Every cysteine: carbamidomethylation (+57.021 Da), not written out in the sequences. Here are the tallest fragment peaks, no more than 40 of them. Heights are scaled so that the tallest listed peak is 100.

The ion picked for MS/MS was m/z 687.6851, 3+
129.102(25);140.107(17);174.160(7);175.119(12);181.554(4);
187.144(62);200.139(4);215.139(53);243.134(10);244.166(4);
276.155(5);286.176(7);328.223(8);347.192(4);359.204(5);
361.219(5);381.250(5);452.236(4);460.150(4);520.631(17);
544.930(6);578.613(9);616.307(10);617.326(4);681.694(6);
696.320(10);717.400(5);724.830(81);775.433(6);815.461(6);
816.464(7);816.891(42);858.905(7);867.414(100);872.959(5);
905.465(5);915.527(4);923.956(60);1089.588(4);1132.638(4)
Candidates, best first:
#1 TLITK[+56.0262]GCQAEADRAEVSR, 90%
Molecular formula: C84H145N27O31S
Theoretical neutral mass: 2060.0321 Da
Precursor error: +0.7 ppm
Intensity explained: 75%
Backbone bonds with an ion: 10 of 17
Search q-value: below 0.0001
From protein: RRP12-like protein (RRP12, Q5JTH9)
Protein positions: 667-684
Precursor neutral mass: 2060.033 Da
Order not shown by the fragments: T1-L2, Q8-E10, A11-D12, R13-E15, V16-S17
Annotation: y1 (175.119), a2 (187.144), b2 (215.139), TK[+56.0262] internal (286.176), b3 (328.223), y6++ (359.204), y3 (361.219), y8++ (452.236), y15+++ (578.613), y11++ (616.307), y12++ (696.320), y6 (717.400), y13++ (724.830), y14++ (816.891), y15-NH3++ (858.905), y15++ (867.414), y16++ (923.956)

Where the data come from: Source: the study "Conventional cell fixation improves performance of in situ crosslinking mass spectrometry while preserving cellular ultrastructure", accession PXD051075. Organisms in this study: Escherichia coli and Homo sapiens. Conditions of this sample: strain: A549; material: cells; treatment: 4% formaldehyde fixation; dose: 1 mM labeling reagent; time: 30 min labeling; medium: Ham's F-12K with 10% FBS. Proteolysis: trypsin. Note that the data were acquired on Orbitrap Eclipse with HCD fragmentation.